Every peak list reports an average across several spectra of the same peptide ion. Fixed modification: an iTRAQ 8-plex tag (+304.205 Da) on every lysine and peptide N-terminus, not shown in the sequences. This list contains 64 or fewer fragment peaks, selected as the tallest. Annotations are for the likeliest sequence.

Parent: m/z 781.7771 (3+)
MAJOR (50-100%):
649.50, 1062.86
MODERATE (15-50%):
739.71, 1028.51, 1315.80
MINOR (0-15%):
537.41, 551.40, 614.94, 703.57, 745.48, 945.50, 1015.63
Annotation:
ion	m/z
b10-H2O^2	649.50
b4	703.57
b11^2	739.71
b7	1015.63
y5	1028.51
b10	1315.80
Matches:
1. EVVAAQLQTAYEWVK, 60%

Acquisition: The sample comes from Arabidopsis thaliana. Spectra were acquired by CID fragmentation. Fragment m/z values are accurate only to about 0.5.